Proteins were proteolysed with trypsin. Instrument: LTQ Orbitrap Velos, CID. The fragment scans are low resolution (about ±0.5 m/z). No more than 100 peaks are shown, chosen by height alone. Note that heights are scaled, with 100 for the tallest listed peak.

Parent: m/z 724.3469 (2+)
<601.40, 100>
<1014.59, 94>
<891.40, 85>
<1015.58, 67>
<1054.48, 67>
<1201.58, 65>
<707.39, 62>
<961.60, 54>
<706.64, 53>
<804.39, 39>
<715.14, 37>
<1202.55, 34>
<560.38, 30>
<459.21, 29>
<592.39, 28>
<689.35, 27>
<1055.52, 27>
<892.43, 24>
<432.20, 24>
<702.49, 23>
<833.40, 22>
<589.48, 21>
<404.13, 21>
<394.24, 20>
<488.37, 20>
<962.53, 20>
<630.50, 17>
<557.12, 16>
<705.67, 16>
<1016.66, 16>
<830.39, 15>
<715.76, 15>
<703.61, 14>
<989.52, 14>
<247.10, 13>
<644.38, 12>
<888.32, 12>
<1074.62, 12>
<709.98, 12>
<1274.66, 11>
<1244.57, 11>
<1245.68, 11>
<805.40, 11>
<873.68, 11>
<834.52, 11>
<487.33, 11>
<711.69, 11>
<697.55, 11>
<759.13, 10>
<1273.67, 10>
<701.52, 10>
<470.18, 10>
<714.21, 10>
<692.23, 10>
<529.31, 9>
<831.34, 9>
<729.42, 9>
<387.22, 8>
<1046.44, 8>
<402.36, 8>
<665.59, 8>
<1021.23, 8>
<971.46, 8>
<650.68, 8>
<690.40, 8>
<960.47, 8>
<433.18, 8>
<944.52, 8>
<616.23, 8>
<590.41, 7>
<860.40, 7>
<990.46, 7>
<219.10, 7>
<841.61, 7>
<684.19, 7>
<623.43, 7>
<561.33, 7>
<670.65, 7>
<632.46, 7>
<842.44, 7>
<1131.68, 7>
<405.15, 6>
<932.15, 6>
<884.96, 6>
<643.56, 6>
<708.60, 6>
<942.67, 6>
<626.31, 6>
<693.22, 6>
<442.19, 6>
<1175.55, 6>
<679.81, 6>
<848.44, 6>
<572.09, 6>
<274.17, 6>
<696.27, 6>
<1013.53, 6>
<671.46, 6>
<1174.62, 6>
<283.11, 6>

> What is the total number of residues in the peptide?
12 residues in total.

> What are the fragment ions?
274.17: y2 +VR, 402.36: y3 +Q, 459.21: y4 +G, 560.38: y5 +T, 689.35: y6 +E, 804.39: y7 +D, 891.40: y8 +S, 1054.48: y9 +Y, 1201.58: y10 +F, 601.40: y10 2+, 247.10: b2 +FV, 394.24: b3 +F, 644.38: b5 +YS, 888.32: b7 +DE, 989.52: b8 +T, 1046.44: b9 +G, 1174.62: b10 +Q, 1273.67: b11 +V, 442.19: y4-NH3, 626.31: b5-H2O, 971.46: b8-H2O, 219.10: a2, 529.31: a4, 616.23: a5, 860.40: a7, 715.14: precursor-H2O 2+, 561.33: y5 isotope, 690.40: y6 isotope, 805.40: y7 isotope, 892.43: y8 isotope, 990.46: b8 isotope, 1055.52: y9 isotope, 1202.55: y10 isotope

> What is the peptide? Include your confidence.
FVFYSDETGQVR
Conf.: very strong, 99%

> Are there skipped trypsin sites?
Zero.